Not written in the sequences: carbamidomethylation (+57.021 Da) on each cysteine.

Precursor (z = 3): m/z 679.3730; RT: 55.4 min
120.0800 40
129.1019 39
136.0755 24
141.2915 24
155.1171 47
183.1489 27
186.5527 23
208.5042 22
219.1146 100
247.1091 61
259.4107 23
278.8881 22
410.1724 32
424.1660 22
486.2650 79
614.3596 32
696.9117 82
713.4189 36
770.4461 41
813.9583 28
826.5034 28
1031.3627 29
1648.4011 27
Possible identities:
  M(+15.99)VYSFPIENLLVKPNQK (confidence 0.90)
PTMs: oxidation on M1
Monoisotopic mass: 2035.0812 Da
Precursor mass error: +7.8 ppm
Explained intensity: 70%
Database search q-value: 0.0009
Measured neutral mass: 2035.097 Da
Annotation: imm F = 120.0800 | y1-H2O = 129.1019 | imm Y = 136.0755 | a2 = 219.1146 | b2 = 247.1091 | b3 = 410.1724 | y4 = 486.2650 | y5 = 614.3596 | y12^2 = 696.9117 | y6 = 713.4189 | y13^2 = 770.4461 | y14^2 = 813.9583 | y7 = 826.5034

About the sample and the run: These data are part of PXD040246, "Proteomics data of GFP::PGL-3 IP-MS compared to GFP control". The sample derives from Caenorhabditis elegans. Sample conditions: material: embryos; treatment: heat stress (26 °C); extract: GFP-Trap immunoprecipitation. The peptides come from proteins digested with trypsin. The fragmentation method was HCD, and the measurements were made on Orbitrap Exploris 480.